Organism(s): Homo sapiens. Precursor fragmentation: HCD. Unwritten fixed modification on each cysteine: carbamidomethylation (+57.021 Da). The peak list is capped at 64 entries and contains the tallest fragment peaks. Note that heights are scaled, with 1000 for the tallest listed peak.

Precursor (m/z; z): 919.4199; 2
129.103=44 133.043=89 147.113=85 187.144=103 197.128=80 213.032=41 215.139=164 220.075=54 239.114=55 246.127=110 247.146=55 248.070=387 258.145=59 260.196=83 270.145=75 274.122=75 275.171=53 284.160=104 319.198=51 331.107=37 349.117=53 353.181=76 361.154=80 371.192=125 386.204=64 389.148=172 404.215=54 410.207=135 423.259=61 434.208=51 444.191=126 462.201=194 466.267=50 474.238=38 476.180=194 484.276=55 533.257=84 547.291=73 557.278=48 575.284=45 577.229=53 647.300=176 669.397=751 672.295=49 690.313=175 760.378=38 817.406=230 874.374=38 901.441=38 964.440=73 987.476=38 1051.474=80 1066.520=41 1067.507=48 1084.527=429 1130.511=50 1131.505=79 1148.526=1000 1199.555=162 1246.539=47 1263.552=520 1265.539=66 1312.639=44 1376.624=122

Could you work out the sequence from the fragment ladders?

Neutral precursor mass: 1836.825 Da, from m/z 919.4199 at charge 2+.

y series, C-terminal end first, starting from the mass of water plus a proton (19.018):
y1 147.113: +128.095 = K
y2 275.171: +128.058 = Q
y3 404.215: +129.044 = E
y4 533.257: +129.042 = E
y5 647.300: +114.043 = N
y6 760.378: +113.078 = L/I
y7 817.406: +57.028 = G
y8 964.440: +147.034 = M(+15.99)
y9 1051.474: +87.034 = S
y10 1148.526: +97.052 = P
y11 1263.552: +115.026 = D
From the last y ion up to MH+: 574.28 = a gap (residues unknown)

Take a proton (1.007) as the start and read the b series from the N-terminus:
b2 215.139: +214.132 = a gap that fits L/I + T (order open)
b4 462.201: +247.062 = a gap that fits C(+57.02) + S (order open)
b5 575.284: +113.083 = L/I
b6 690.313: +115.029 = D

Sequence with mass gaps: [214.132 Da][247.062 Da]LDPSM(ox)GLNEEQK. L stands for leucine or isoleucine, which have the same mass.

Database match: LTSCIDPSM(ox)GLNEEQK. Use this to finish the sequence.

214.132: LT, 214.132 by calculation
247.062: SC(cam), 247.063 by calculation
Whole peptide: calculated 1836.823 Da, measured 1836.825.

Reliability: secure
Fragment annotation: y1-H2O+ 129.10 | Imm-C(cam) 133.04 | y1+ 147.11 | a2+ 187.14 | b2-H2O+ 197.13 | b2+ 215.14 | int(SC-CO) 220.08 | int(CI-CO) 246.13 | int(SC) 248.07 | y2-NH3+ 258.15 | int(CI) 274.12 | y2+ 275.17 | b3-H2O+ 284.16 | int(TSC-H2O) 331.11 | int(TSC) 349.12 | int(SCI) 361.15 | y3-H2O+ 386.20 | int(CID) 389.15 | y3+ 404.22 | a4+ 434.21 | b4-H2O+ 444.19 | b4+ 462.20 | int(SCID) 476.18 | y4+ 533.26 | a5+ 547.29 | b5-H2O+ 557.28 | b5+ 575.28 | y5+ 647.30 | b6+ 690.31 | y6+ 760.38 | y7+ 817.41 | y8+ 964.44 | y9-CH4SO+ 987.48 | y9+ 1051.47 | y10-CH4SO+ 1084.53 | y10-H2O+ 1130.51 | y10-NH3+ 1131.51 | y10+ 1148.53 | y11-CH4SO+ 1199.56 | y11+ 1263.55 | y12-CH4SO+ 1312.64